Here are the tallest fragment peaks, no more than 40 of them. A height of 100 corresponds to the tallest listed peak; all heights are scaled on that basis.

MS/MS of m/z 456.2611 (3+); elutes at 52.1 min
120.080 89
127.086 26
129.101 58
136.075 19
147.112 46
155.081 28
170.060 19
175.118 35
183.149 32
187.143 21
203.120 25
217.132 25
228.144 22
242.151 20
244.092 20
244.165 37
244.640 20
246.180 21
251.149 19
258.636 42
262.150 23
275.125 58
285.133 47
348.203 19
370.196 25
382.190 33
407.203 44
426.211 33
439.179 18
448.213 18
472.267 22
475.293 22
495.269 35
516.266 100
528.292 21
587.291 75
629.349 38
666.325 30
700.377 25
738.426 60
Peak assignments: 147.112 y1, 244.165 y2, 528.292 y4, 738.426 y6, 275.125 b2, 516.266 b4, 258.636 b4^2+, 629.349 b5, 129.101 y1-H2O, 370.196 b3-H2O, 348.203 int. PIH, 495.269 int. PIHF, 120.080 imm. F
Match: HHLQIPIHFPK - 0.99
Calculated mass: 1365.7670 Da | Matched intensity: 46% | Protein: Glutathione S-transferase kappa 1 (GSTK1, Q9Y2Q3) | Protein positions: 75-85 | Protein's organism: Homo sapiens

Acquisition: This sample is of Homo sapiens origin. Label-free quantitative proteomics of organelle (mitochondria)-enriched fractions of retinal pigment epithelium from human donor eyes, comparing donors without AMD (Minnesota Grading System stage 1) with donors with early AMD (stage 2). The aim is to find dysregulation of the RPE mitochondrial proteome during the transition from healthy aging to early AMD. Experimental condition: material: retinal pigment epithelium, organelle-enriched fraction; clinical group: no AMD (Minnesota Grading System stage 1). The enzyme used for digestion was trypsin. Instrument of acquisition: Orbitrap Fusion Lumos.